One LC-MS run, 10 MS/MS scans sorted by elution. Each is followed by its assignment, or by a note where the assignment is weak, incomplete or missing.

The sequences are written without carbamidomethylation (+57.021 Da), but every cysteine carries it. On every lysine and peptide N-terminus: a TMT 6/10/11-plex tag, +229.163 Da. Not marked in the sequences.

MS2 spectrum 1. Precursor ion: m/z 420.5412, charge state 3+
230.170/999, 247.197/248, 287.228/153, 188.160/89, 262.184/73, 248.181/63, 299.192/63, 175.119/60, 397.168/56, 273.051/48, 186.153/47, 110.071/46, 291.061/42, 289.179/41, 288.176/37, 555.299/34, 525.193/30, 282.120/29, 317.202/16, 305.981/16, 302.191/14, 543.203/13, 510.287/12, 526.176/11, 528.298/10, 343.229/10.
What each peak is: 175.119 is y1 +R, 555.299 is y5, 397.168 is b1 +S(ph), 510.287 is b4-98, 110.071 is H immonium, 230.170 is tag ion
Candidate: S(ph)PGGPGSHVR (leaning, 80%); SPGGPGS(ph)HVR (doubtful, 10%)
Observed mass: 1258.602 Da

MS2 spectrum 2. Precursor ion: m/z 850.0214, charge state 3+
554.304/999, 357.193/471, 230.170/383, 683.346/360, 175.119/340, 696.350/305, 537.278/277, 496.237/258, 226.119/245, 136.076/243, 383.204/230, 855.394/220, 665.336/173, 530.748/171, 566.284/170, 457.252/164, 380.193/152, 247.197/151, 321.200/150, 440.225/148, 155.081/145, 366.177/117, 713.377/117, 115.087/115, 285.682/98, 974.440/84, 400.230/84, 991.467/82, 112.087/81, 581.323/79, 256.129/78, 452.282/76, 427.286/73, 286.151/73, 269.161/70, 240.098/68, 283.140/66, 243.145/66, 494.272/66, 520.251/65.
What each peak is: 175.119 is y1 +R, 400.230 is y3 +PQ, 457.252 is y4 +G, 554.304 is y5 +P, 683.346 is y6 +E, 855.394 is y8 +GD, 286.151 is y2-17, 383.204 is y3-17, 440.225 is y4-17, 537.278 is y5-17, 665.336 is y6-18, 713.377 is b4-64, 991.467 is b6-64, 155.081 is int(PG), 226.119 is int(PQ), 283.140 is int(GPQ), 380.193 is int(PGPQ), 112.087 is R-17 immonium, 136.076 is Y immonium, 230.170 is tag ion
Candidate: M(ox)REDYDS(ph)VEQDGDEPGPQR (tentative, 50%); M(ox)REDY(ph)DSVEQDGDEPGPQR (tentative, 40%)
Observed mass: 2547.042 Da

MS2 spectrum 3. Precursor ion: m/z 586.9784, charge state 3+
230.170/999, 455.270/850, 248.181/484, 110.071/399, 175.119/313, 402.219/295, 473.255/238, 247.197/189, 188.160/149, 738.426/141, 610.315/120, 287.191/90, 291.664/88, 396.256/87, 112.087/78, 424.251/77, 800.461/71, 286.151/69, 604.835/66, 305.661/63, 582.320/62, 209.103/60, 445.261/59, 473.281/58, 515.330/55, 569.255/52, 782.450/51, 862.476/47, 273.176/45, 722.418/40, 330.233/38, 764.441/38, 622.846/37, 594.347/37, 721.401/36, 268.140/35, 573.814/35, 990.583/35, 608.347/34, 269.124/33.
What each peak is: 175.119 is y1 +R, 515.330 is y4 +LVQ, 287.191 is b1 +G, 402.219 is b2 +D, 473.255 is b3 +A, 610.315 is b4 +H, 305.661 is b4^2+, 286.151 is y2-17, 782.450 is y7-98, 862.476 is b6-17, 573.814 is b9-98^2+, 445.261 is a3, 582.320 is a4, 110.071 is H immonium, 112.087 is R-17 immonium, 230.170 is tag ion
Candidate: GDAHLRPTS(ph)LVQR (leaning, 75%); GDAHLRPT(ph)SLVQR (doubtful, 20%)
Observed mass: 1757.913 Da

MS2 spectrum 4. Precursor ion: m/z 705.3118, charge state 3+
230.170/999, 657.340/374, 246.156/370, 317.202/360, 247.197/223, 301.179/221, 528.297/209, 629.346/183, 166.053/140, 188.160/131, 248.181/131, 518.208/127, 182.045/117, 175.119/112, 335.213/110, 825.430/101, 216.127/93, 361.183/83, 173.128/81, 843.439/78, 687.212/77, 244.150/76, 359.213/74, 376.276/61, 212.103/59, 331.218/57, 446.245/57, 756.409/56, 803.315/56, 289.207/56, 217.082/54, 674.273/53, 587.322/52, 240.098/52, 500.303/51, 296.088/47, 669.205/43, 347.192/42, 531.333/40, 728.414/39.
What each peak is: 175.119 is y1 +R, 246.156 is y2 +A, 361.183 is y3 +D, 317.202 is b1 +S, 528.297 is b3 +PN, 657.340 is b4 +E, 756.409 is b5 +V, 843.439 is b6 +S, 674.273 is y6-98, 803.315 is y7-98, 825.430 is b6-18, 289.207 is a1, 500.303 is a3, 629.346 is a4, 728.414 is a5, 230.170 is tag ion
Candidate: SPNEVSLEQES(ph)EDDAR (confident, 99%)
Theoretical neutral mass: 2112.9051 Da
Matched intensity: 59%
Observed mass: 2112.914 Da

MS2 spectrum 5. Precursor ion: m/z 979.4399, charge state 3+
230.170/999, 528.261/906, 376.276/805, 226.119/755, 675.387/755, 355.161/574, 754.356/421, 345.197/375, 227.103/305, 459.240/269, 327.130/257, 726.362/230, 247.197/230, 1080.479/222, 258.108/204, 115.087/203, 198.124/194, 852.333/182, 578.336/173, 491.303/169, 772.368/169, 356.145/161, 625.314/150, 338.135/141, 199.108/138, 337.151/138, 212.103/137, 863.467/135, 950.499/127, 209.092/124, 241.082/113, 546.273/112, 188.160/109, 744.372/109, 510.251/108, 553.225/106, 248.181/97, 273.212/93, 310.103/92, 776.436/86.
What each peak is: 376.276 is y1 +K, 491.303 is y2 +D, 578.336 is y3 +S, 675.387 is y4 +P, 776.436 is y5 +T, 863.467 is y6 +S, 950.499 is y7 +S, 345.197 is b1 +D, 459.240 is b2 +N, 852.333 is b5 +S(ph)PE, 528.261 is b3-98, 625.314 is b4-98, 754.356 is b5-98, 1080.479 is b8-98, 198.124 is int(PQ-28), 199.108 is int(TP), 209.092 is int(PE-18), 212.103 is int(PN), 226.119 is int(PQ), 227.103 is int(PE), 258.108 is int(QE), 327.130 is int(PND), 337.151 is int(EPQ-18), 338.135 is int(PEE-18), 355.161 is int(EPQ), 356.145 is int(PEE), 553.225 is int(PEPND), 230.170 is tag ion
Candidate: DNS(ph)PEPNDPEEPQEVSSTPSDK (confident, 99%)
Theoretical neutral mass: 2935.3014 Da
Matched intensity: 84%
Observed mass: 2935.298 Da

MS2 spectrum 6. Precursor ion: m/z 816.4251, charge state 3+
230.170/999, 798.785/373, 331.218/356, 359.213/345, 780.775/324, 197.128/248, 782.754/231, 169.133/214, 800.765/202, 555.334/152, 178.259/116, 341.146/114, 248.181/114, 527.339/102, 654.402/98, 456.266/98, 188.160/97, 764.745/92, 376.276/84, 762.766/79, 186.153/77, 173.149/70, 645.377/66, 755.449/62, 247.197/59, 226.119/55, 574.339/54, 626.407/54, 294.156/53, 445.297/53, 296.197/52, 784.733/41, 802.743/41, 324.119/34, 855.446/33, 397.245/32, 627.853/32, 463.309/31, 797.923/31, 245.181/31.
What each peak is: 376.276 is y1 +K, 359.213 is b1 +E, 456.266 is b2 +P, 555.334 is b3 +V, 654.402 is b4 +V, 755.449 is b5 +T, 445.297 is y2-98, 574.339 is y3-98, 645.377 is y4-98, 627.853 is y10-98^2+, 797.923 is y13-98^2+, 331.218 is a1, 527.339 is a3, 626.407 is a4, 296.197 is int(PVV), 341.146 is int(PQD), 397.245 is int(PVVT), 230.170 is tag ion
Candidate: EPVVTPQDLEGPGRAES(ph)K (confident, 99%)
Theoretical neutral mass: 2446.2511 Da
Matched intensity: 52%
Observed mass: 2446.253 Da

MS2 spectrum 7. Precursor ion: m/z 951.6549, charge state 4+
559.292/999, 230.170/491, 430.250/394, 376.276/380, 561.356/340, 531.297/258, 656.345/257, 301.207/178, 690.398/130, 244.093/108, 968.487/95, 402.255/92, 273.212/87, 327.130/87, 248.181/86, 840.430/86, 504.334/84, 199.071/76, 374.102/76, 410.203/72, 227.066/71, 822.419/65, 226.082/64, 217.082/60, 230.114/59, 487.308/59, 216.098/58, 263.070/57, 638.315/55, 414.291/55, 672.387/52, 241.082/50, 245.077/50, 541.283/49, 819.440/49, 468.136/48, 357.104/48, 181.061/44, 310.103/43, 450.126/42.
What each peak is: 376.276 is y1 +K, 504.334 is y2 +Q, 561.356 is y3 +G, 690.398 is y4 +E, 819.440 is y5 +E, 301.207 is b1 +A, 430.250 is b2 +E, 559.292 is b3 +E, 656.345 is b4 +P, 840.430 is b6 +PS, 968.487 is b7 +Q, 487.308 is y2-17, 672.387 is y4-18, 541.283 is b3-18, 822.419 is b6-18, 273.212 is a1, 402.255 is a2, 531.297 is a3, 199.071 is int(DT-18), 216.098 is int(SQ), 217.082 is int(DT), 227.066 is int(DE-18), 230.114 is int(TQ), 244.093 is int(DQ), 245.077 is int(DE), 263.070 is int(DM(ox)), 410.203 is int(PPSQ), 638.315 is int(PPSQLD), 230.170 is tag ion
Candidate: AEEPPSQLDQDTQVQDM(ox)DEGS(ph)DDEEEGQK (tentative, 50%); AEEPPSQLDQDT(ph)QVQDM(ox)DEGSDDEEEGQK (tentative, 40%)
Observed mass: 3802.590 Da

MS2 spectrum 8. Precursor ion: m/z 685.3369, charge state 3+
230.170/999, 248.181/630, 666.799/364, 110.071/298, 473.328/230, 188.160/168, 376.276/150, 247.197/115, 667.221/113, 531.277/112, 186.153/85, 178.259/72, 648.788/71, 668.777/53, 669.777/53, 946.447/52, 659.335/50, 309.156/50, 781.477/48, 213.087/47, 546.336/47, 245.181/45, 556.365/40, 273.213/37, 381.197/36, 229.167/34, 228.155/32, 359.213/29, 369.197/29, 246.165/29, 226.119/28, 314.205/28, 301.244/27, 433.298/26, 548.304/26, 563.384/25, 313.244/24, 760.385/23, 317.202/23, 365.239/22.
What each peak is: 376.276 is y1 +K, 473.328 is y2 +P, 531.277 is b2 +WD, 659.335 is b3 +Q, 760.385 is b4 +T, 946.447 is b6 +AD, 556.365 is y3-98, 314.205 is y4-98^2+, 781.477 is y6-98, 230.170 is tag ion
Candidate: WDQTADQTPGAT(ph)PK (fairly confident, 95%)
Theoretical neutral mass: 2052.9923 Da
Matched intensity: 40%
Observed mass: 2052.989 Da

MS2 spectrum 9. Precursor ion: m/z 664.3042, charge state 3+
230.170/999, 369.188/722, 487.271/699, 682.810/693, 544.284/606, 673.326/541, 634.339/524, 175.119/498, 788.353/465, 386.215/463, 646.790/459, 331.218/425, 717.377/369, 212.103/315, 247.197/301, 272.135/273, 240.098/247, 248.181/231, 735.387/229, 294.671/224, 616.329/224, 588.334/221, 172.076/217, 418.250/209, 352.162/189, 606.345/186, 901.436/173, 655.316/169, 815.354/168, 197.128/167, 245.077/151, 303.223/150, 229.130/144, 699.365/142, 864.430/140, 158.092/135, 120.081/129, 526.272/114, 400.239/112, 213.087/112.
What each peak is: 175.119 is y1 +R, 386.215 is y3 +PN, 544.284 is y5 +GT, 673.326 is y6 +E, 788.353 is y7 +D, 901.436 is y8 +L, 331.218 is b1 +T, 418.250 is b2 +S, 158.092 is y1-17, 272.135 is y2-17, 369.188 is y3-17, 526.272 is y5-18, 655.316 is y6-18, 400.239 is b2-18, 634.339 is b4-98, 735.387 is b5-98, 815.354 is b5-18, 864.430 is b6-98, 303.223 is a1, 212.103 is int(PN), 245.077 is int(DE), 120.081 is F immonium, 230.170 is tag ion
Candidate: TSS(ph)FTEQLDEGTPNR (fairly confident, 95%)
Theoretical neutral mass: 1989.8884 Da
Matched intensity: 62%
Observed mass: 1989.891 Da

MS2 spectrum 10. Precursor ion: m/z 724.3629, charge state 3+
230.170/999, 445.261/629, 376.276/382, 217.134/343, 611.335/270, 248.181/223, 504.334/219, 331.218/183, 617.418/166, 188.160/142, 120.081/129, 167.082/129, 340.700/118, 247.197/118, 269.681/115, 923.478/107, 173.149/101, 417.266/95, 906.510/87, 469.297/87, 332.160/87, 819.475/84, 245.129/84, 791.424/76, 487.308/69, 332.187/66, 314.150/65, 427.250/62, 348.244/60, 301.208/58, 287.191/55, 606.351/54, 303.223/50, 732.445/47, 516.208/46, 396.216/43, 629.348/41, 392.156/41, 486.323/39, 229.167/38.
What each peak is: 376.276 is y1 +K, 504.334 is y2 +Q, 617.418 is y3 +L, 732.445 is y4 +D, 819.475 is y5 +S, 906.510 is y6 +S, 331.218 is b1 +T, 445.261 is b2 +N, 629.348 is b4 +PS, 486.323 is y2-18, 487.308 is y2-17, 427.250 is b2-18, 611.335 is b4-18, 923.478 is b7-98, 303.223 is a1, 417.266 is a2, 217.134 is int(PF-28), 245.129 is int(PF), 314.150 is int(PFS-18), 332.160 is int(PFS), 120.081 is F immonium, 230.170 is tag ion
Candidate: TNPSPT(ph)NPFSSDLQK (tentative, 55%); TNPS(ph)PTNPFSSDLQK (tentative, 40%)
Observed mass: 2170.067 Da

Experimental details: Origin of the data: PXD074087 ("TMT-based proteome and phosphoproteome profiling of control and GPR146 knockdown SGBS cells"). Material from Homo sapiens was analysed. Urea lysis, TCEP/chloroacetamide, Lys-C/trypsin digestion, HLB desalting; TiO2 phosphopeptide enrichment; TMT6plex labelling, pooling, high-pH RP fractionation; nLC1000 with 50 cm EasySpray C18, 70 min gradient, Orbitrap Fusion Lumos DDA positive mode, HCD. Experimental condition: strain: SGBS; material: preadipocyte cells; extract: TiO2-enriched phosphopeptides; multiplexed conditions: control and GPR146 knockdown, 3 replicates each. The protease used was trypsin. MS instrument: Orbitrap Fusion Lumos | fragmentation: HCD.